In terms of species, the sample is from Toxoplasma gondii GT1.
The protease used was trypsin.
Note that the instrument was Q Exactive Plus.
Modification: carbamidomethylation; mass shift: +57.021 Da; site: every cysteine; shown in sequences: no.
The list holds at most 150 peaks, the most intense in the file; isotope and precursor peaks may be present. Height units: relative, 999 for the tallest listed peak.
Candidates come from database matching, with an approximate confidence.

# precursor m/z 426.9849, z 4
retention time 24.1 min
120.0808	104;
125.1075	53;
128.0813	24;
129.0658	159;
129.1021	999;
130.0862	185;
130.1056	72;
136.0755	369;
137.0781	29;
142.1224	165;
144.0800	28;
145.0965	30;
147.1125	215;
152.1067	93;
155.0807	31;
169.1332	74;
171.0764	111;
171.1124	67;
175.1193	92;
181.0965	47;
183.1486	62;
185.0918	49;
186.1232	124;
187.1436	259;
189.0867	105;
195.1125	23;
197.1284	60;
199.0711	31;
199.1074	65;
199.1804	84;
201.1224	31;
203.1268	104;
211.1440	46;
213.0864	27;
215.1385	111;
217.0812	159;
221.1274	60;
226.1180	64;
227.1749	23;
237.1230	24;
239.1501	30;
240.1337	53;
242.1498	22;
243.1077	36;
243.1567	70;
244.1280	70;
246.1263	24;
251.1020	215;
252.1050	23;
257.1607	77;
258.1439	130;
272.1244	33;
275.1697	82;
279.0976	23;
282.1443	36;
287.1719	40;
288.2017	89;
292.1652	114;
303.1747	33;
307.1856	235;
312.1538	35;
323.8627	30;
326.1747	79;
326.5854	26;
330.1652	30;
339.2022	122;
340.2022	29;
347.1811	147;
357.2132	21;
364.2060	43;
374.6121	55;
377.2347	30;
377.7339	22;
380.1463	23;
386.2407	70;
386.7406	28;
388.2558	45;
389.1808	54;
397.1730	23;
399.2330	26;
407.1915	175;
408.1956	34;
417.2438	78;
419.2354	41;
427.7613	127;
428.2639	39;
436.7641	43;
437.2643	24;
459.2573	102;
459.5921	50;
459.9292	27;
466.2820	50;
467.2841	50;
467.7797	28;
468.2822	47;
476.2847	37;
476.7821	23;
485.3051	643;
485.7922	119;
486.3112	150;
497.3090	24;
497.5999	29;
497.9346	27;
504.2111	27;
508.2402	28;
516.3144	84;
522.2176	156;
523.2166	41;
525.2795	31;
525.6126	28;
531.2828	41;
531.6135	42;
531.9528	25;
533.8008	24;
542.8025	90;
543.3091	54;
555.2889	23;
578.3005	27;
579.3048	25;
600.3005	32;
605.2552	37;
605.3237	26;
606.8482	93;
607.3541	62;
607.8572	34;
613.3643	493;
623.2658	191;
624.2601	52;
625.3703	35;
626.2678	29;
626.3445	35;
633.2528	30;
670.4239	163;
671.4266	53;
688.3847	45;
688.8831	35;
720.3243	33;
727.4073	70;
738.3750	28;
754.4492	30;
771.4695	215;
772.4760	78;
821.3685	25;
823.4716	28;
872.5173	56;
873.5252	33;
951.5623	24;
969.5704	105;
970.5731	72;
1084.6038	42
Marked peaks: y1-H2O = 129.1021; y1-NH3 = 130.0862; y1-H2O M+1 = 130.1056; Y immonium = 136.0755; Y immonium M+1 = 137.0781; y1 = 147.1125; a2 = 187.1436; b2-H2O = 197.1284; b2 = 215.1385; y4++ = 243.1567; y2-H2O = 257.1607; y2-NH3 = 258.1439; y2 = 275.1697; internal-TGK = 287.1719; b3-H2O = 312.1538; y9+++ = 323.8627; b3 = 330.1652; internal-PLQ = 339.2022; internal-PLQ M+1 = 340.2022; y7-H2O++ = 377.2347; y7-H2O++ M+1 = 377.7339; internal-TDY = 380.1463; y7++ = 386.2407; y7++ M+1 = 386.7406; y3 = 388.2558; internal-DYK = 407.1915; internal-DYK M+1 = 408.1956; y8++ = 436.7641; y8++ M+1 = 437.2643; y12+++ = 459.2573; y12+++ M+1 = 459.5921; y12+++ M+2 = 459.9292; y9-H2O++ = 476.2847; y9-H2O++ M+1 = 476.7821; y4 = 485.3051; y4 M+1 = 486.3112; y13+++ = 497.5999; y13+++ M+1 = 497.9346; internal-TDYK = 508.2402; internal-DYKD = 522.2176; internal-DYKD M+1 = 523.2166; y14+++ = 531.2828; y14+++ M+1 = 531.6135; y14+++ M+2 = 531.9528; y10-H2O++ = 533.8008; y10++ = 542.8025; y10++ M+1 = 543.3091; y11++ = 606.8482; y11++ M+1 = 607.3541; y11++ M+2 = 607.8572; y6 = 670.4239; y6 M+1 = 671.4266; y12++ = 688.3847; y12++ M+1 = 688.8831; y7-NH3 = 754.4492; y7 = 771.4695; y7 M+1 = 772.4760; y8 = 872.5173; y8 M+1 = 873.5252; y9-H2O = 951.5623; y9 = 969.5704; y9 M+1 = 970.5731; y10 = 1084.6038
Likeliest peptide: LTDYKDPTTGKPLQK (confidence 0.99)
Modified residues: none
Elemental formula: C76H125N19O25
Precursor error: +0.6 ppm
Matched intensity: 52%
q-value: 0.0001
Source protein: methionine--tRNA ligase (TGGT1_289300, S7VYI1)
Position in protein: 414-428
Protein's organism: Toxoplasma gondii
Neutral mass: 1703.910 Da
Residues whose order the peaks leave open: G10-K11